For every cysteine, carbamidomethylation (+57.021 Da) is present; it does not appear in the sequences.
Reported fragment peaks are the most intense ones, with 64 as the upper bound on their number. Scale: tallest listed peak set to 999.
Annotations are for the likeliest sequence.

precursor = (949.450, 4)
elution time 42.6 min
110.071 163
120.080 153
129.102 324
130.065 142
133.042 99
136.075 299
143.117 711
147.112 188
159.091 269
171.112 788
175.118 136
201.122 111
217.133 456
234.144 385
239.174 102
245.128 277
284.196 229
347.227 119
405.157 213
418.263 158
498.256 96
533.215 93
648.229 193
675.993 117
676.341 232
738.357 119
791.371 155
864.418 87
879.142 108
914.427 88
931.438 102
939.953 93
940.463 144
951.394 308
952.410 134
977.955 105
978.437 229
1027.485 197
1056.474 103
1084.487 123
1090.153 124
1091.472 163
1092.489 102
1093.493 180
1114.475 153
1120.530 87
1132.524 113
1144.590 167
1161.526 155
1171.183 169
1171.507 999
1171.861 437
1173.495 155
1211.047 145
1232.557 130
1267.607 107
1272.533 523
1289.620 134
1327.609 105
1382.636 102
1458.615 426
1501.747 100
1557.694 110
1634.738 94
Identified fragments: y1 +K = 147.112 | y2 +S = 234.144 | y3 +I = 347.227 | y4 +A = 418.263 | y6 +EE = 676.341 | y7 +D = 791.371 | y8 +C = 951.394 | y9 +Y = 1114.475 | y10 +G = 1171.507 | y11 +T = 1272.533 | y12 +W = 1458.615 | y13 +V = 1557.694 | y20++ = 1161.526 | y21++ +V = 1211.047 | y22++ +I = 1267.607 | y31+++ = 1171.183 | b2 +GI = 171.112 | b3 +L = 284.196 | b8 = 931.438 | y1-H2O = 129.102 | y4-NH3++ = 201.122 | y19-NH3++ = 1084.487 | a2 = 143.117 | internal PF-CO = 217.133 | internal PF = 245.128 | internal PFC = 405.157 | internal PFCQ = 533.215 | imm. H = 110.071 | imm. F = 120.080 | imm. C(cam) = 133.042 | imm. Y = 136.075 | imm. W = 159.091
First choice: GILPFCQDTGTAIVHGEKGQQVWTGYCDEEAISK (high)
Theoretical neutral mass: 3793.7716 Da
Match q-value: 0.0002
Observed mass: 3793.771 Da
Stretches of unproven order: G1-I2, P4-D8, T9-A12, H15-Q21

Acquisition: Recorded for this sample: organism: human gut metagenome; material: feces (ex vivo cultured gut microbiota). The sample was digested using trypsin. Instrument used: Orbitrap Exploris 480. Fragmentation used: HCD.